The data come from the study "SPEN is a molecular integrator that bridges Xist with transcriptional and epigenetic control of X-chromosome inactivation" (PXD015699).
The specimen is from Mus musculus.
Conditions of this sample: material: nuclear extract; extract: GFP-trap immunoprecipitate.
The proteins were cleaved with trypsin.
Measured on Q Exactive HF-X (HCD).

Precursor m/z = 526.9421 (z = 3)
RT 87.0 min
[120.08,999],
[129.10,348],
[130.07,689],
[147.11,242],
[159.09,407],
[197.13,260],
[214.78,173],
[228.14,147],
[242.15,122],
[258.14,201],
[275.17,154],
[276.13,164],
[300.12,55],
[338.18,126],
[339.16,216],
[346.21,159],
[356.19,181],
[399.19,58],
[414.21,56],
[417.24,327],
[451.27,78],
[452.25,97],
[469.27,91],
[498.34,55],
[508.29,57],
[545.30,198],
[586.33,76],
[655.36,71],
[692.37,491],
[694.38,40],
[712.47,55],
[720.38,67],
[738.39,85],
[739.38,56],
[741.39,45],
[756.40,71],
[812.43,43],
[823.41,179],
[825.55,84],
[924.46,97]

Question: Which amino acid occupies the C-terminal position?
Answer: Lysine (K)

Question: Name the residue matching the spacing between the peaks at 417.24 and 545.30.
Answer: Taking the difference yields 128.06, in agreement with glutamine (Q), residue mass 128.06.

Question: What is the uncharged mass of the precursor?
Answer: 1577.804 Da, which is the difference m/z − 1.00728 multiplied by 3.

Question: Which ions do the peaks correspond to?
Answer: y1 +K 147.11, y2 +Q 275.17, y3 +A 346.21, y4 +A 417.24, y5 +Q 545.30, y6 +F 692.37, y7 +M 823.41, y8 +T 924.46, b2 +QI 242.15, b3 +N 356.19, b4 +L 469.27, b5 +W 655.36, b6 +T 756.40, y1-H2O 129.10, y2-NH3 258.14, b3-H2O 338.18, b3-NH3 339.16, b4-H2O 451.27, b4-NH3 452.25, b6-H2O 738.39, b6-NH3 739.38, int. IN 228.14, int. FQ 276.13, int. NLW 414.21, immonium F 120.08, immonium W 159.09

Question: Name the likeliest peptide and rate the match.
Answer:
* QINLWTMFQAAQK 0.99

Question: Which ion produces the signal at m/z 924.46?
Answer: The ion at m/z 924.46 is y8, corresponding to the last 8 residues (TMFQAAQK), charge 1+.

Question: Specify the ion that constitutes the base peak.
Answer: You are looking at immonium F at m/z 120.08, which corresponds to the immonium ion of phenylalanine.